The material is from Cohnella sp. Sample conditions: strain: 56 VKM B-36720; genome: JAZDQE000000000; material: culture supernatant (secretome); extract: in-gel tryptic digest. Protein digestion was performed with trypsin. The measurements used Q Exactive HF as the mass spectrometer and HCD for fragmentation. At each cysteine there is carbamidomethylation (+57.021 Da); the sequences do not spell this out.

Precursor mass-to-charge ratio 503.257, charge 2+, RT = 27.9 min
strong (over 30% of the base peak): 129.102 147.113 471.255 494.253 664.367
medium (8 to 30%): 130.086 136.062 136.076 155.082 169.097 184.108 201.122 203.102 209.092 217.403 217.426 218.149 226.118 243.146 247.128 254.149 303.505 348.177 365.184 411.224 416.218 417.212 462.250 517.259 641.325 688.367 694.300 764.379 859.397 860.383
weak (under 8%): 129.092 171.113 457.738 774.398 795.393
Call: [Acetyl]-IRDVDM[Oxidation]AK, probable, 85%
Modifications: acetylation on the N-terminus and oxidation on M6
Formula: C41H72N12O15S
Matched intensity: 51%
Cleavages seen: 4 of 7
Precursor neutral mass: 1004.499 Da
Stretches of unproven order: I1-R2, D3-D5
What each peak is:
129.10 y1-H2O
130.09 y1-NH3
147.11 y1
201.12 y2-NH3
218.15 y2
365.18 y3
471.26 prec-CH4SO++
494.25 prec-H2O++
641.33 b5
694.30 y6
795.39 b7-CH4SO
859.40 b7